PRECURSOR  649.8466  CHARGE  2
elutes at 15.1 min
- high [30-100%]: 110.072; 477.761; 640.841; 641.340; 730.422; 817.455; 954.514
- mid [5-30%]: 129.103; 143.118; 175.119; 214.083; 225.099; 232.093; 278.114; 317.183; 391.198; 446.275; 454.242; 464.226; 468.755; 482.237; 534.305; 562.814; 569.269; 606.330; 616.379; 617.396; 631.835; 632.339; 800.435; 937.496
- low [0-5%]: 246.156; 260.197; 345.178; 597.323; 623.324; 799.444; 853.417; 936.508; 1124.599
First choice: SSGIHSNGLSLAR
Conf.: 99%
Modifications: none
Protein match: Phosphoribosylformylglycinamidine cyclo-ligase (purM, Q6LXU3)
Position in protein: 177-189
Identified fragments: y1+ (175.119), y2+ (246.156), y4+ (446.275), y6+ (616.379), y7+ (730.422), y8+ (817.455), y9+ (954.514), y9++ (477.761), y10++ (534.305), y11++ (562.814), y12++ (606.330), b3+ (232.093), b4+ (345.178), b5+ (482.237), b6+ (569.269), b9+ (853.417), y8-H2O+ (799.444), y8-NH3+ (800.435), y9-H2O+ (936.508), y9-NH3+ (937.496), y9-H2O++ (468.755), y12-H2O++ (597.323), b3-H2O+ (214.083), b5-H2O+ (464.226), a4+ (317.183), a5+ (454.242), precursor-H2O++ (640.841), int HS (225.099), H immonium (110.072), precursor-H2O++ M+1 (641.340)

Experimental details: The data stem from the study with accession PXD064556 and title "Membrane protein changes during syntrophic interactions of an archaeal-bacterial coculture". Organisms in this study: Nitratidesulfovibrio vulgaris str. Hildenborough and Methanococcus maripaludis S2. Recorded for this sample: treatment: monoculture; material: whole cells; medium: CCMA medium, anaerobic, 37 °C; time: stationary phase. The digestion used trypsin. Precursors were fragmented using HCD; instrument: Orbitrap Exploris 480.